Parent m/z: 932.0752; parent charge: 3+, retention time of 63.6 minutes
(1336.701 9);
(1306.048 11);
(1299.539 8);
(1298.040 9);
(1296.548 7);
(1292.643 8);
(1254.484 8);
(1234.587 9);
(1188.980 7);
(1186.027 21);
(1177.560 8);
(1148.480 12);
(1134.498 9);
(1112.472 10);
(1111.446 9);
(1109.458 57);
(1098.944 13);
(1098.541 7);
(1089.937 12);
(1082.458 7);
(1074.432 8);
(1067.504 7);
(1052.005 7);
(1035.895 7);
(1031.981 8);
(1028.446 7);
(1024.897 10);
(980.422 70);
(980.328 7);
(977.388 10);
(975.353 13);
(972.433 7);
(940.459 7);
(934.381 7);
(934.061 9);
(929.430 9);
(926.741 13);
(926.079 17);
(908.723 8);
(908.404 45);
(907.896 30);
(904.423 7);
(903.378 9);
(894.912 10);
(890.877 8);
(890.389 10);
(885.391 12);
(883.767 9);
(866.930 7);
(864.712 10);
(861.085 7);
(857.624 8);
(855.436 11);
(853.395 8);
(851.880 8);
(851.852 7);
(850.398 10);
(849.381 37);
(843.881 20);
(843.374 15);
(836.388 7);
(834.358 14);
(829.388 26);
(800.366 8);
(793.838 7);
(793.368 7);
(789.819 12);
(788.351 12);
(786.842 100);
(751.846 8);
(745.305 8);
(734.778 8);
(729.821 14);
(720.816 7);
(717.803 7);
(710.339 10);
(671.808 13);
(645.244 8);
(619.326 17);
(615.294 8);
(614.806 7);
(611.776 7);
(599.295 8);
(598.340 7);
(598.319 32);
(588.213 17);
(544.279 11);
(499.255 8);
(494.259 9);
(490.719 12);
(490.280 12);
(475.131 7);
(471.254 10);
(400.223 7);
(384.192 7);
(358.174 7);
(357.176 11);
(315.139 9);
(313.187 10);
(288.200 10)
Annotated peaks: none
Proposed sequence: unknown
Neutral mass: 2793.204 Da

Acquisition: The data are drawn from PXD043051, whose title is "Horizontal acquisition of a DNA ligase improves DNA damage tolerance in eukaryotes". The biological material was derived from Adineta vaga. Sample conditions: material: whole animal soluble protein extract. The protease used was trypsin. MS used: timsTOF Pro.